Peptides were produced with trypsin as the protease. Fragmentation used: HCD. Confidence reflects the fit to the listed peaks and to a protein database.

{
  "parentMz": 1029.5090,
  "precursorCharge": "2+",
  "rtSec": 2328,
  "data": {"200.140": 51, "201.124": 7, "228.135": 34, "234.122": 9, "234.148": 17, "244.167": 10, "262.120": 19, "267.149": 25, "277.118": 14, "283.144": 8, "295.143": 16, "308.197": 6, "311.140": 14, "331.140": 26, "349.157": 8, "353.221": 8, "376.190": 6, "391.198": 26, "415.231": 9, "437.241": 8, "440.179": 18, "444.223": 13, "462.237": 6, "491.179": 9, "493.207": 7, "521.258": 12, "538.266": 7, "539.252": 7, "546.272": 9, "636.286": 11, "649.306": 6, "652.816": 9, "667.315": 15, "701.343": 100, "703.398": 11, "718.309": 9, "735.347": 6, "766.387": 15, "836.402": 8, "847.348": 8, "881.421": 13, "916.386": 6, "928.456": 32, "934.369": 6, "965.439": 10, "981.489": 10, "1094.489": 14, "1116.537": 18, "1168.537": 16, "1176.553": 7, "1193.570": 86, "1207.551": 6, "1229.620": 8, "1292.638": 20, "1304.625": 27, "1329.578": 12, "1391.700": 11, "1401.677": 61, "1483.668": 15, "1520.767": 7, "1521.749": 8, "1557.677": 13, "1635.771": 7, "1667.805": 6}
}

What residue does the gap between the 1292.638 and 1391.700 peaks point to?
For a gap of 99.062, the match is valine (V), with residue mass 99.068.

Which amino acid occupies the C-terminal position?
Lysine [K].

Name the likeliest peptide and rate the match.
{"NIYFEVVPDYDNLESIK": "near certain, 99%"}

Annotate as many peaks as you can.
200.140 is a2, 228.135 is b2, 376.190 is int FEV, 391.198 is b3, 440.179 is int YFE, 491.179 is int PDYD, 538.266 is b4, 539.252 is int YFEV, 649.306 is b5-H2O, 667.315 is b5, 703.398 is y6, 718.309 is int PDYDNL, 981.489 is y8, 1176.553 is y10-NH3, 1193.570 is y10, 1292.638 is y11, 1391.700 is y12, 1667.805 is y14

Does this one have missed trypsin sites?
Count: 0.